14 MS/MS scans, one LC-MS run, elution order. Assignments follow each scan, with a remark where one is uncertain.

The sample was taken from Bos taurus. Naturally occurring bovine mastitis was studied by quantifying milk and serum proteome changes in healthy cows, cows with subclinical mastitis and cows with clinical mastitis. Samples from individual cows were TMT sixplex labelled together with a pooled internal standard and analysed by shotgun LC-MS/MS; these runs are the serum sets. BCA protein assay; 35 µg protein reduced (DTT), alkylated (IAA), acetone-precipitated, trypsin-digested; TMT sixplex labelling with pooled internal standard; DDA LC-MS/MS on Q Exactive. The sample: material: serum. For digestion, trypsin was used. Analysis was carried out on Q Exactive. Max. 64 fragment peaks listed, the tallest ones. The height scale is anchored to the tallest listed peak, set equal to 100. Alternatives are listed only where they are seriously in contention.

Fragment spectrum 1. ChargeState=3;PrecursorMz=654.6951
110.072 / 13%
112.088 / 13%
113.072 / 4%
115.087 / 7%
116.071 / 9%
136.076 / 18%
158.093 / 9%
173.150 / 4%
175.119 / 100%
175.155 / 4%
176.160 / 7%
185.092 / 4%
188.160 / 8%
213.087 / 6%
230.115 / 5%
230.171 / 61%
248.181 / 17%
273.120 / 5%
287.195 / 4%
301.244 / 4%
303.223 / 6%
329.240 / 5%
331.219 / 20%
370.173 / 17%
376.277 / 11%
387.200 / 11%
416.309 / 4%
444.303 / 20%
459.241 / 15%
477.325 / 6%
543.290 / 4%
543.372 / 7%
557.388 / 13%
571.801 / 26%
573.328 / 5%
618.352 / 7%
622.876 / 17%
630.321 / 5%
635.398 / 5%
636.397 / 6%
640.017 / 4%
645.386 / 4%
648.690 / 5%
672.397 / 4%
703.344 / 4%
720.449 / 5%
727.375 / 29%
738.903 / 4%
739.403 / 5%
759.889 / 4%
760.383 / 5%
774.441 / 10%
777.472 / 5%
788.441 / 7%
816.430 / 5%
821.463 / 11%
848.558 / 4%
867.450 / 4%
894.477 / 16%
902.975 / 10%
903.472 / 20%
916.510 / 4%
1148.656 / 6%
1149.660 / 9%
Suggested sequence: [+229.1629]-TIIYGSTNRPSGVPDR
ID confidence: 0.75
Other possibilities: something unlisted, 0.25
Measured neutral mass: 1961.063 Da
Explained peaks:
Imm-R-NH3 112.088
Imm-Y 136.076
y1-NH3 158.093
y1 175.119
int. PS 185.092
int. PD 213.087
whole tag 230.171
y2-NH3 273.120
a1 303.223
b1 331.219
y3-NH3 370.173
y3 387.200
a2 416.309
b2 444.303
y5 543.290
b3 557.388
b9²⁺ 618.352
y6 630.321
parent-H2O³⁺ 648.690
y13²⁺ 703.344
b4 720.449
y7 727.375
b12²⁺ 738.903
b12²⁺ 13C 739.403
y14²⁺ 759.889
b5 777.472
b13²⁺ 788.441
y15²⁺ 816.430
b15²⁺ 894.477

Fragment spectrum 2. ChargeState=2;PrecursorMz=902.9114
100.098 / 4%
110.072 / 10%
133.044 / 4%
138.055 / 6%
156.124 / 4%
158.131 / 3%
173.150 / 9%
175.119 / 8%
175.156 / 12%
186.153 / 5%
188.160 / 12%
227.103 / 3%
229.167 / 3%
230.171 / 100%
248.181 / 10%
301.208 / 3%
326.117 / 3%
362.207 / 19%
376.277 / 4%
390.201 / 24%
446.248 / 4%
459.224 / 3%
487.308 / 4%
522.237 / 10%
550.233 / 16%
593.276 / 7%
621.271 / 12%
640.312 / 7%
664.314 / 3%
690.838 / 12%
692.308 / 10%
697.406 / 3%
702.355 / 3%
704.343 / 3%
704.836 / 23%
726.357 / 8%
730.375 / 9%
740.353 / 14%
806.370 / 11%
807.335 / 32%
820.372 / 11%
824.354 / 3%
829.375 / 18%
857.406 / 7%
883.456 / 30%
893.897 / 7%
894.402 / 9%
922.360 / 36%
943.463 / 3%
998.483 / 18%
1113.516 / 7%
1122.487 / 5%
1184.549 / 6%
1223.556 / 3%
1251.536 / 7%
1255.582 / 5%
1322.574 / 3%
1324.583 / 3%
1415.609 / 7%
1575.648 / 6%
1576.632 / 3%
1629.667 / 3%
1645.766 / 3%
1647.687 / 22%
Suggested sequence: [+229.1629]-C[+57.0215]C[+57.0215]AADDK[+229.1629]EAC[+57.0215]F
ID confidence: 0.99
Other possibilities: none close
Mods: a TMT 6/10/11-plex tag on the N-terminus, carbamidomethylation on C1, carbamidomethylation on C2, a TMT 6/10/11-plex tag on K7 and carbamidomethylation on C10
Elemental formula: C68[13C]8H119N17[15N]2O25S3
Backbone bonds with an ion: 10 of 10
Protein: Albumin (ALB, P02769)
Protein's organism: Bos taurus
Measured neutral mass: 1803.808 Da
Termini: one end was not made by the enzyme
Explained peaks:
Imm-C(cam) 133.044
whole tag 230.171
y2 326.117
a1 362.207
b1 390.201
int. K[+229.1629]E 487.308
a2 522.237
b2 550.233
a3 593.276
b3 621.271
b7²⁺ 640.312
a4 664.314
b4 692.308
b8²⁺ 704.836
b9²⁺ 740.353
b5 807.335
b10²⁺ 820.372
y5 883.456
parent-H2O²⁺ 893.897
parent-NH3²⁺ 894.402
b6 922.360
y6 998.483
y7 1113.516
y8 1184.549
y9 1255.582
y10 1415.609

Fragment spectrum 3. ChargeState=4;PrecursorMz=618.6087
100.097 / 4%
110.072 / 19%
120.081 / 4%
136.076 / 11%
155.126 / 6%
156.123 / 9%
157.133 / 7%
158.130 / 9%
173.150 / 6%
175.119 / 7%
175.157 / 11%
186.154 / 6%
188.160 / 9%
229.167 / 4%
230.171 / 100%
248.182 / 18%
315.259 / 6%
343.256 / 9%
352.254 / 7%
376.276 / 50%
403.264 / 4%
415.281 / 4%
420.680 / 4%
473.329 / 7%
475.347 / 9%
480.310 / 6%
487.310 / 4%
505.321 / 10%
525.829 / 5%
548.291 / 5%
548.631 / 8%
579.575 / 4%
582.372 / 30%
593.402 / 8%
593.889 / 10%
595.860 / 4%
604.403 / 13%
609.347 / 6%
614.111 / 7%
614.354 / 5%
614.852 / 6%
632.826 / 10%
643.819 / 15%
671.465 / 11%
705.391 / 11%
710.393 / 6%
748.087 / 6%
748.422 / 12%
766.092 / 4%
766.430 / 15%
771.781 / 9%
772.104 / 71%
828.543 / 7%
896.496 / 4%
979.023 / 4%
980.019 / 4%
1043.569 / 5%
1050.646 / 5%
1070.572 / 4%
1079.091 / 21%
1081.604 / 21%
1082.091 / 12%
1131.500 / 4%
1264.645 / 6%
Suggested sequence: no peptide assigned
Measured neutral mass: 2470.406 Da

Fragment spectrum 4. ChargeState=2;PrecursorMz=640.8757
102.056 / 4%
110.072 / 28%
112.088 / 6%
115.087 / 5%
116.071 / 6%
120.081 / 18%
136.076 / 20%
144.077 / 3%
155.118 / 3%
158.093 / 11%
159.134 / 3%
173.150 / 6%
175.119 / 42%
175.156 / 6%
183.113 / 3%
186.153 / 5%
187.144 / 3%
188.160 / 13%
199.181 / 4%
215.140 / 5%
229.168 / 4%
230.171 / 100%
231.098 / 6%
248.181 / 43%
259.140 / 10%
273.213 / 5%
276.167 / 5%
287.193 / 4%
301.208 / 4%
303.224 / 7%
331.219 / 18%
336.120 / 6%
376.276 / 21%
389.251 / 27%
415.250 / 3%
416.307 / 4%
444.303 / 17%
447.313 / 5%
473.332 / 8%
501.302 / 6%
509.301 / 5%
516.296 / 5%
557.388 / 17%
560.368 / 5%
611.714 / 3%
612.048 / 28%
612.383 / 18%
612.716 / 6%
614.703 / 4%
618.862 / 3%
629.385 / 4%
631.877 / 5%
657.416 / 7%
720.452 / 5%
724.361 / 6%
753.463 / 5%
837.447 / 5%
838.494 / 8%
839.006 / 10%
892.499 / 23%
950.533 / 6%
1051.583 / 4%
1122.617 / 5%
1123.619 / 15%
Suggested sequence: [+229.1629]-TLIYGDLTR
ID confidence: 0.75
Other possibilities: something unlisted, 0.25
Measured neutral mass: 1279.737 Da
Explained peaks:
Imm-R-NH3 112.088
Imm-Y 136.076
y1-NH3 158.093
y1 175.119
whole tag 230.171
y2-NH3 259.140
y2 276.167
a1 303.224
b1 331.219
int. YGD 336.120
y3 389.251
a2 416.307
b2 444.303
b3 557.388
parent-H2O²⁺ 631.877
b4 720.452
y6 724.361
y7 837.447
b6 892.499
y8 950.533

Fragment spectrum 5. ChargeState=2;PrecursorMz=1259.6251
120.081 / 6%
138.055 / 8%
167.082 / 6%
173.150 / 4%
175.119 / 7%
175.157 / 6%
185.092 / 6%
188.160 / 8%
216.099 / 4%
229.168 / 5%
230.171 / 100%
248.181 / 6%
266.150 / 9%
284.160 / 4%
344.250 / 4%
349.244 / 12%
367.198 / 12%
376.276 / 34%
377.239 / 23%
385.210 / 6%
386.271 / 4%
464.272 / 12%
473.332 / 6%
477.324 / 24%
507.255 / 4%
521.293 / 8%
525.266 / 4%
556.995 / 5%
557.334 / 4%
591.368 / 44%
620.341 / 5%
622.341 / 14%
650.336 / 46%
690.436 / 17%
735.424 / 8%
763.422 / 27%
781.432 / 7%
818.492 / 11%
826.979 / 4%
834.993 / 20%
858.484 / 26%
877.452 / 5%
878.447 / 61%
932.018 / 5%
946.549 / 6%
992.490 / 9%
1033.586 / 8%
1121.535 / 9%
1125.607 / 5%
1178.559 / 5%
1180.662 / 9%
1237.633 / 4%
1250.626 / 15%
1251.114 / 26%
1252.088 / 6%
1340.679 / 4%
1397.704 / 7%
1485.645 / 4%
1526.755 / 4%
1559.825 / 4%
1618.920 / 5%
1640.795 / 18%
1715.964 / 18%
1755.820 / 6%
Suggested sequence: [+229.1629]-FSGELN[+0.9840]NEGC[+57.0215]FSQQVNTK[+229.1629]
ID confidence: 0.98
Other possibilities: none close
Mods: a TMT 6/10/11-plex tag on the N-terminus, deamidation on N6, carbamidomethylation on C10 and a TMT 6/10/11-plex tag on K18
Elemental formula: C102[13C]8H170N26[15N]2O37S
Backbone bonds with an ion: 17 of 17
Protein: Alpha-2-macroglobulin (A2M, Q7SIH1)
Protein's organism: Bos taurus
Measured neutral mass: 2517.236 Da
Explained peaks:
Imm-F 120.081
int. SQ 216.099
whole tag 230.171
a1 349.244
y1 376.276
b1 377.239
b2 464.272
y2 477.324
b3 521.293
y3 591.368
a4 622.341
b4 650.336
y4 690.436
a5 735.424
b5 763.422
y5 818.492
b6 878.447
y6 946.549
b7 992.490
y7 1033.586
b8 1121.535
b9 1178.559
y8 1180.662
parent-H2O²⁺ 1250.626
parent-NH3²⁺ 1251.114
y9 1340.679
y10 1397.704
b11 1485.645
y11 1526.755
y12 1640.795
y13 1755.820

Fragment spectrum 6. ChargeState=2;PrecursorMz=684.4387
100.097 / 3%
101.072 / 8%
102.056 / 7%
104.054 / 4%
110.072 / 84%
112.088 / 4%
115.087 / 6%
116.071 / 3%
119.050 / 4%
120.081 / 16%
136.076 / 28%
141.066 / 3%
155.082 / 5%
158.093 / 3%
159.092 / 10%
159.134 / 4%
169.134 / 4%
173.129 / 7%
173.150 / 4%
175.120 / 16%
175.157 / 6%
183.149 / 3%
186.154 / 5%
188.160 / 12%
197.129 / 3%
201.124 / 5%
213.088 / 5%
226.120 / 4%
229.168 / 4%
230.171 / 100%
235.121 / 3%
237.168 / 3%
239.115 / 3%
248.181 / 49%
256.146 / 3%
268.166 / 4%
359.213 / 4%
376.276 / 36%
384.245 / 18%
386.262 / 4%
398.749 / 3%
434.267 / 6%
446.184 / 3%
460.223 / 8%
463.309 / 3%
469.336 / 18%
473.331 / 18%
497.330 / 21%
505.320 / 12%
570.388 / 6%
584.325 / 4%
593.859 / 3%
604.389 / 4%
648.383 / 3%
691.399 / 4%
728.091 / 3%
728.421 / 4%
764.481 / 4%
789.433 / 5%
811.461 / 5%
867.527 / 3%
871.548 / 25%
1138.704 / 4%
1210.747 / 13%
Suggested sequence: [+229.1629]-PGLPGLVEK[+229.1629]
ID confidence: 0.98
Other possibilities: none close
Mods: a TMT 6/10/11-plex tag on the N-terminus and a TMT 6/10/11-plex tag on K9
Elemental formula: C58[13C]8H112N12[15N]2O16
Backbone bonds with an ion: 5 of 8
Measured neutral mass: 1366.863 Da
Explained peaks:
Imm-E 102.056
whole tag 230.171
int. GLP 268.166
y1 376.276
b2 384.245
a3 469.336
b3 497.330
y2 505.320
y3 604.389
b6 764.481
y6 871.548

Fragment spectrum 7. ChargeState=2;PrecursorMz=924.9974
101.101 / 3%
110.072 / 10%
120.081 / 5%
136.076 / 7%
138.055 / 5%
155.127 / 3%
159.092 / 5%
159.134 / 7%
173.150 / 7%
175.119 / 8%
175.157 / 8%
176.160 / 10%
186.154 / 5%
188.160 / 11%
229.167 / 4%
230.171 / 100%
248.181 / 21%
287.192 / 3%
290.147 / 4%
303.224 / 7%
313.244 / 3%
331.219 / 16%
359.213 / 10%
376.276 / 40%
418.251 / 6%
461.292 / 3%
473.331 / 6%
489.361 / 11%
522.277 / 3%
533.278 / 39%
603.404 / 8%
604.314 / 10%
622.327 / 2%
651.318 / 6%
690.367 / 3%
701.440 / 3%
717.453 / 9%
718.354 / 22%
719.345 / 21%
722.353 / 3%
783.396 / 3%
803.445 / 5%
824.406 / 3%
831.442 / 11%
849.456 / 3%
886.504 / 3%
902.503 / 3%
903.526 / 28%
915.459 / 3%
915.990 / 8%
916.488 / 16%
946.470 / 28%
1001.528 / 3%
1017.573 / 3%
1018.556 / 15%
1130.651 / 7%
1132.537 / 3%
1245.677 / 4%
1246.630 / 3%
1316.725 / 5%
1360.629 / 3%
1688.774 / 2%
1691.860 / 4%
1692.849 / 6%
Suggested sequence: [+229.1629]-TSDANIN[+0.9840]WNNLK[+229.1629]
ID confidence: 0.95
Other possibilities: none close
Mods: a TMT 6/10/11-plex tag on the N-terminus, deamidation on N7 and a TMT 6/10/11-plex tag on K12
Elemental formula: C75[13C]8H131N19[15N]2O26
Backbone bonds with an ion: 11 of 11
Protein: Serotransferrin (TF, Q29443)
Protein's organism: Bos taurus
Measured neutral mass: 1847.980 Da
Explained peaks:
Imm-W 159.092
whole tag 230.171
a1 303.224
b1 331.219
y1 376.276
b2 418.251
y2 489.361
b3 533.278
y3 603.404
b4 604.314
a5 690.367
y4 717.453
b5 718.354
a6 803.445
b6 831.442
y5-NH3 886.504
y5 903.526
parent-H2O²⁺ 915.990
parent-NH3²⁺ 916.488
b7 946.470
y6-NH3 1001.528
y6 1018.556
y8 1245.677
y9 1316.725
b10 1360.629

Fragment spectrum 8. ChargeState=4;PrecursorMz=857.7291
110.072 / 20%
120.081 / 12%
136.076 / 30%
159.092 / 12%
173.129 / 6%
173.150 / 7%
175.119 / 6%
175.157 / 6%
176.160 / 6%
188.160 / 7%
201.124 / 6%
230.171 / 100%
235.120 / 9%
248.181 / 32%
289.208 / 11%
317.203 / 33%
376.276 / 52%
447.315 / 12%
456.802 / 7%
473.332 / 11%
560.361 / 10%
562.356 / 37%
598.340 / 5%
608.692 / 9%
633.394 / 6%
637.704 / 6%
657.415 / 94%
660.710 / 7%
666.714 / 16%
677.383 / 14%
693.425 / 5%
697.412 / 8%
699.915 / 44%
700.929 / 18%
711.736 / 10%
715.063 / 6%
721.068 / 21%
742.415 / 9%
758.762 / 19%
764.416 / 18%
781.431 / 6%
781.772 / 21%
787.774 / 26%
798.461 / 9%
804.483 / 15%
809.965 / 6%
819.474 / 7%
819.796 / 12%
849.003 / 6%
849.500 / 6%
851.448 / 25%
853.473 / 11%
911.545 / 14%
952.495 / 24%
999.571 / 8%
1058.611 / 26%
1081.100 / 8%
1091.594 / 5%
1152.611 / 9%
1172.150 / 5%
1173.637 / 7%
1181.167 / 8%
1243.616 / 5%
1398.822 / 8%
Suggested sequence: [+229.1629]-ASK[+229.1629]QSNSK[+229.1629]YAASSYLSLTSSDWK[+229.1629] picked at isotope +2
ID confidence: 0.98
Other possibilities: none close
Mods: a TMT 6/10/11-plex tag on the N-terminus, a TMT 6/10/11-plex tag on K3, a TMT 6/10/11-plex tag on K8 and a TMT 6/10/11-plex tag on K23
Elemental formula: C141[13C]16H249N33[15N]4O47
Backbone bonds with an ion: 12 of 22
Measured neutral mass: 3426.887 Da (M+2 peak)
Explained peaks:
Imm-Y 136.076
Imm-W 159.092
whole tag 230.171
y1 376.276
y2 562.356
b11³⁺ 608.692
b12³⁺ 637.704
b13³⁺ 666.714
y3 677.383
b14³⁺ 721.068
b15³⁺ 758.762
y4 764.416
b16³⁺ 787.774
y5 851.448
y6 952.495
b13²⁺ 999.571
b14²⁺ 1081.100
y8 1152.611
b16-H2O²⁺ 1172.150
b16²⁺ 1181.167

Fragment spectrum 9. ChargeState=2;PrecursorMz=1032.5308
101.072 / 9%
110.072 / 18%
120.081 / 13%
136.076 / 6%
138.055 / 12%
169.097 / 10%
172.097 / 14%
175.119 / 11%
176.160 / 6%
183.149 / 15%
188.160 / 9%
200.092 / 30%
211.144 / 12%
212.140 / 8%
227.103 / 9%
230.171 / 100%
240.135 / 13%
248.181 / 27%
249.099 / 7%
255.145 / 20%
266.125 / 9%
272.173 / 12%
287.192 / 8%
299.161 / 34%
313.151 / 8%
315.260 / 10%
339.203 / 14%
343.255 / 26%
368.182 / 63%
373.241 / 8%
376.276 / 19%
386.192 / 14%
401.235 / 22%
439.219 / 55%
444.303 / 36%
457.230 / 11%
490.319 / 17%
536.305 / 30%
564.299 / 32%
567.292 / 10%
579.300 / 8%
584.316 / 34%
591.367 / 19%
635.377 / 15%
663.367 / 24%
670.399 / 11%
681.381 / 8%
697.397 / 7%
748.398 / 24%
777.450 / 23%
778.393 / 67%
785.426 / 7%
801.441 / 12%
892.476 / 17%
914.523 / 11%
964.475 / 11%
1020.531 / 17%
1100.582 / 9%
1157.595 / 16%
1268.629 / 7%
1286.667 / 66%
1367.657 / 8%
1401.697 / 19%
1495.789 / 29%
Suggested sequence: [+229.1629]-GNYVN[+0.9840]WFQQIPGSAPR
ID confidence: 0.99
Other possibilities: none close
Mods: a TMT 6/10/11-plex tag on the N-terminus and deamidation on N5
Elemental formula: C92[13C]4H139N24[15N]O26
Backbone bonds with an ion: 10 of 15
Measured neutral mass: 2063.047 Da
Explained peaks:
Imm-Q 101.072
Imm-F 120.081
Imm-Y 136.076
y1 175.119
whole tag 230.171
y2-NH3 255.145
y2 272.173
b1 287.192
int. PGSA 313.151
int. QIP 339.203
a2 373.241
b2 401.235
a3 536.305
b3 564.299
y6-NH3 567.292
y6 584.316
a4 635.377
b4 663.367
y7 697.397
b5 778.393
b6 964.475
y10 1100.582
y11 1286.667
b9 1367.657
y12 1401.697

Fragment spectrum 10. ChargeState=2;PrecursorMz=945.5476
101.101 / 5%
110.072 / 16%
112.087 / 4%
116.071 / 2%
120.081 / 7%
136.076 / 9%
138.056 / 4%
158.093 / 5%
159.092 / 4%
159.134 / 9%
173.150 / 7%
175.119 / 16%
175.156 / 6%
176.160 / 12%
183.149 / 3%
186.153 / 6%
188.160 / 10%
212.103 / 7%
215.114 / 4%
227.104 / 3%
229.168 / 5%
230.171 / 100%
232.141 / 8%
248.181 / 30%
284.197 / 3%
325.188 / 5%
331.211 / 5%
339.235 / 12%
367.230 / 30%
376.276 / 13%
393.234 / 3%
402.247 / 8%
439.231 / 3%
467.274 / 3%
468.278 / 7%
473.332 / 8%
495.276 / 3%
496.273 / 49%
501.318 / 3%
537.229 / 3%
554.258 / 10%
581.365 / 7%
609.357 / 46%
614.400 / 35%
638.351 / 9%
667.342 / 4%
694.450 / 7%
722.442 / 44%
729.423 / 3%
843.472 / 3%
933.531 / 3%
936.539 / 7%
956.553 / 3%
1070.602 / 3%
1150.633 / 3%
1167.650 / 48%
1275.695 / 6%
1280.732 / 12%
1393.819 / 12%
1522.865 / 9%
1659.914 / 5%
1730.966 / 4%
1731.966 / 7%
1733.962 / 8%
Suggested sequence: [+229.1629]-HELLPNLNDLVAVGR picked at isotope +1
ID confidence: 0.99
Other possibilities: none close
Mods: a TMT 6/10/11-plex tag on the N-terminus
Elemental formula: C81[13C]4H142N23[15N]O24
Backbone bonds with an ion: 14 of 14
Protein: Paraoxonase (PON1, Q2KIW1)
Protein's organism: Bos taurus
Measured neutral mass: 1889.081 Da (M+1 peak)
Explained peaks:
Imm-H 110.072
Imm-R-NH3 112.087
y1-NH3 158.093
y1 175.119
int. PN 212.103
y2-NH3 215.114
whole tag 230.171
y2 232.141
int. LVA 284.197
int. LPN 325.188
y3 331.211
a1 339.235
b1 367.230
y4 402.247
int. PNLN 439.231
a2 468.278
b2 496.273
y5 501.318
int. PNLND 554.258
a3 581.365
b3 609.357
y6 614.400
b9²⁺ 638.351
int. PNLNDL 667.342
a4 694.450
b4 722.442
y7 729.423
y8 843.472
b6 933.531
parent-NH3²⁺ 936.539
y9 956.553
y10 1070.602
y11-NH3 1150.633
y11 1167.650
b9 1275.695
y12 1280.732
y13 1393.819
y14 1522.865

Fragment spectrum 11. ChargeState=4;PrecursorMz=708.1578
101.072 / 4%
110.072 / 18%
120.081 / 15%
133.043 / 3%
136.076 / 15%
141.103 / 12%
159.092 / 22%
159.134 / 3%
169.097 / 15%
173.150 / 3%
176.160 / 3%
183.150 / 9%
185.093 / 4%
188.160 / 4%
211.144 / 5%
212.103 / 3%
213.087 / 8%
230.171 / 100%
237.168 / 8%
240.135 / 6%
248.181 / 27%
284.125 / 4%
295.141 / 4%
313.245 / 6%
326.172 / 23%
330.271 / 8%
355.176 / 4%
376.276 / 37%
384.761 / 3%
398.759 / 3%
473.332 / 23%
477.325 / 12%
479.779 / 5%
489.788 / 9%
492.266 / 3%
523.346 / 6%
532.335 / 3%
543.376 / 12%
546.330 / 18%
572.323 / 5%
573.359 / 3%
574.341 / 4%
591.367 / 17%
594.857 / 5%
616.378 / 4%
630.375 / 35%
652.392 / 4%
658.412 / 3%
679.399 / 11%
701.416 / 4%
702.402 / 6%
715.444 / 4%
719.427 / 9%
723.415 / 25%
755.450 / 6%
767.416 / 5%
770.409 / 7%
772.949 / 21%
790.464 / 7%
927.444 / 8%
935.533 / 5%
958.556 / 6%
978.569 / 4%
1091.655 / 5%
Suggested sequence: [+229.1629]-FDK[+229.1629]EIPAWVPLDPAAQNTK[+229.1629] picked at isotope +2
ID confidence: 0.99
Other possibilities: none close
Mods: a TMT 6/10/11-plex tag on the N-terminus, a TMT 6/10/11-plex tag on K3 and a TMT 6/10/11-plex tag on K19
Elemental formula: C123[13C]12H210N27[15N]3O35
Backbone bonds with an ion: 13 of 18
Protein: Zinc-alpha-2-glycoprotein (AZGP1, Q3ZCH5)
Protein's organism: Bos taurus
Measured neutral mass: 2828.602 Da (M+2 peak)
Explained peaks:
Imm-Q 101.072
Imm-F 120.081
int. PA-CO 141.103
Imm-W 159.092
int. PA 169.097
int. IP-CO 183.150
int. DP-CO 185.093
int. IP 211.144
int. DP 213.087
whole tag 230.171
int. PAA 240.135
int. DPA 284.125
int. PLD 326.172
int. PAW 355.176
y1 376.276
y2 477.325
y7²⁺ 479.779
b4²⁺ 489.788
b2 492.266
b5²⁺ 546.330
y3-H2O 573.359
y3-NH3 574.341
y3 591.367
b6²⁺ 594.857
b7²⁺ 630.375
y4-H2O 701.416
y4-NH3 702.402
y4 719.427
b8²⁺ 723.415
b9²⁺ 772.949
y5 790.464
b12²⁺ 935.533
y7 958.556
b4 978.569
b5 1091.655

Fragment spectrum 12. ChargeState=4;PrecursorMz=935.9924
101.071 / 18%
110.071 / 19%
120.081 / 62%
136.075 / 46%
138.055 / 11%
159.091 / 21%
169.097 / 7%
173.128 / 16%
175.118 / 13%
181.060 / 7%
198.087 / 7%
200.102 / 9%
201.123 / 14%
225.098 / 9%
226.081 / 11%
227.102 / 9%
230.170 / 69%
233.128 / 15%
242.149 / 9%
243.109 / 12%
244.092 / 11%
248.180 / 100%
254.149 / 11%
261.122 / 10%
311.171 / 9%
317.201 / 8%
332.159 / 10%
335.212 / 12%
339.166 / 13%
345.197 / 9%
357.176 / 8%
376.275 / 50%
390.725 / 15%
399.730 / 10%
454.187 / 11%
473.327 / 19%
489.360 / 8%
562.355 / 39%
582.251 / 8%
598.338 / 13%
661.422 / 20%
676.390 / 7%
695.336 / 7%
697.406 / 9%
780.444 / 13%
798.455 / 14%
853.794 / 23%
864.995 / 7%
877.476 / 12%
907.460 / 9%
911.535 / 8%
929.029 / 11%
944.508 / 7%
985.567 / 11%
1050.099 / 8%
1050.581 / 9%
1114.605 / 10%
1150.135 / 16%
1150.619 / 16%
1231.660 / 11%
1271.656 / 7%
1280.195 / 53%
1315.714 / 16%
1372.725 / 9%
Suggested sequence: QNLDQLQASLAPYAEELQATVNQRVEELK[+229.1629]GR
ID confidence: 0.90
Other possibilities: none close
Mods: a TMT 6/10/11-plex tag on K29
Elemental formula: C158[13C]4H267N46[15N]O54
Backbone bonds with an ion: 11 of 30
Protein: Apolipoprotein A-IV (APOA4, Q32PJ2)
Protein's organism: Bos taurus
Measured neutral mass: 3739.940 Da
Explained peaks:
a1 101.071
Imm-Y 136.075
y1 175.118
b2-H2O 225.098
b2-NH3 226.081
whole tag 230.170
b2 243.109
int. APY 332.159
b3-NH3 339.166
int. LDQ 357.176
b4-NH3 454.187
b5-NH3 582.251
b6-NH3 695.336
y20³⁺ 853.794
y13²⁺ 864.995
y21³⁺ 877.476
y14²⁺ 929.029
y15²⁺ 985.567
y16²⁺ 1050.099
y17²⁺ 1114.605
y18²⁺ 1150.135
y19²⁺ 1231.660
y20-NH3²⁺ 1271.656
y20²⁺ 1280.195
y21²⁺ 1315.714

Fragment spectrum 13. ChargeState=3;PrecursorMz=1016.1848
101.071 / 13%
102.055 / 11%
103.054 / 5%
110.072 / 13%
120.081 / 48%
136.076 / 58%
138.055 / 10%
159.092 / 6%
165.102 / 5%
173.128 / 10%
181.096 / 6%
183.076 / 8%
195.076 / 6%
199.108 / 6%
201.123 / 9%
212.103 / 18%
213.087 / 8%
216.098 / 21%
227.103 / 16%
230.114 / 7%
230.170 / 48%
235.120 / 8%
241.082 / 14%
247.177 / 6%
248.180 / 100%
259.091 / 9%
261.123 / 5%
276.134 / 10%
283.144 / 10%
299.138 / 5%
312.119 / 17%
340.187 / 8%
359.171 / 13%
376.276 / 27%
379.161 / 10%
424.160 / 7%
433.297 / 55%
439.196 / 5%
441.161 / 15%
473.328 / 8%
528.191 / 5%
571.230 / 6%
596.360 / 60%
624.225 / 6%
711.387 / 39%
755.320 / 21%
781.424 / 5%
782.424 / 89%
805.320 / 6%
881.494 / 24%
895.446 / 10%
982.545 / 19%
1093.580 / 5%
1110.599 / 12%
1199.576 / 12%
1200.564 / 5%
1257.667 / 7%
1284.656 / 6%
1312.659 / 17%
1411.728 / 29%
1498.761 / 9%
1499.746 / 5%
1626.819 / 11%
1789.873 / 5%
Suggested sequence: [+229.1629]-QAEESN[-17.0265]LQSLVSQYFQTVADYGK[+229.1629]
ID confidence: 0.40
Other possibilities: [+229.1629]-Q[-17.0265]AEESNLQSLVSQYFQTVADYGK[+229.1629], 0.15; [+229.1629]-QAEESNLQ[-17.0265]SLVSQYFQTVADYGK[+229.1629], 0.15; something unlisted, 0.30
Measured neutral mass: 3045.533 Da
Explained peaks, taking the likeliest candidate:
Imm-Q 101.071
Imm-E 102.055
Imm-F 120.081
Imm-Y 136.076
int. SL-CO 173.128
int. SL 201.123
int. QT-H2O 212.103
int. QS 216.098
int. QT 230.114
whole tag 230.170
int. EE-H2O 241.082
int. EE 259.091
int. FQ 276.134
y1 376.276
int. SQY 379.161
y2 433.297
int. QYF 439.196
y3 596.360
y4 711.387
y5 782.424
y6 881.494
y7 982.545
y8-NH3 1093.580
y8 1110.599
b9 1199.576
y9 1257.667
a10 1284.656
b10 1312.659
b11 1411.728
b12 1498.761
b13 1626.819
b14 1789.873

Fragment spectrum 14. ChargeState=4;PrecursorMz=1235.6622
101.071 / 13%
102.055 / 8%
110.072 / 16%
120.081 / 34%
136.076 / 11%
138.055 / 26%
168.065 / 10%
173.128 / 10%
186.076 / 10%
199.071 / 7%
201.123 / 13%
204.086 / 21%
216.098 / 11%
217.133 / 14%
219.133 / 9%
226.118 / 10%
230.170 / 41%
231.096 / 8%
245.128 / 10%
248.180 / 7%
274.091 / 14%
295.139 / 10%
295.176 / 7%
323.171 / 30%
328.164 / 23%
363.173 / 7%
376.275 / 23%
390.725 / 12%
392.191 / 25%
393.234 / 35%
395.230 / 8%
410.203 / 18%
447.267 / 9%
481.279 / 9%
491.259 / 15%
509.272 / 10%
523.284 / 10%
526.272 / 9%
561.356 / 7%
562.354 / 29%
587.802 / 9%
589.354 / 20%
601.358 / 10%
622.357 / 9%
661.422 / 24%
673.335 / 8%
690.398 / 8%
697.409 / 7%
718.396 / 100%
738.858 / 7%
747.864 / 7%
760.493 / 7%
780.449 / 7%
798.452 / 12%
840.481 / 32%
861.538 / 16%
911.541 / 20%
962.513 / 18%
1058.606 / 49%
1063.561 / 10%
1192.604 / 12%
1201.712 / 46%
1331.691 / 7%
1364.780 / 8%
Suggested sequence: [+229.1629]-SPPSVTLFPPSTEELN[+0.9840]GNK[+229.1629]ATLVC[+57.0215]LISDFYPGSVTVVWK[+229.1629] picked at isotope +1
ID confidence: 0.70
Other possibilities: [+229.1629]-SPPSVTLFPPSTEELNGN[+0.9840]K[+229.1629]ATLVC[+57.0215]LISDFYPGSVTVVWK[+229.1629] picked at isotope +1, 0.10; [+229.1629]-SPPSVTLFPPSTEELNGNK[+229.1629]ATLVC[+57.0215]LISDFYPGSVTVVWK[+229.1629] picked at isotope +2, 0.05
Measured neutral mass: 4938.620 Da (M+1 peak)
Explained peaks, taking the likeliest candidate:
Imm-E 102.055
Imm-F 120.081
Imm-Y 136.076
whole tag 230.170
y1 376.275
y2 562.354
y9²⁺ 601.358
y3 661.422
b5 697.409
y4 760.493
b6-H2O 780.449
b6 798.452
y5 861.538
b7 911.541
b8 1058.606
y9 1201.712
y10 1364.780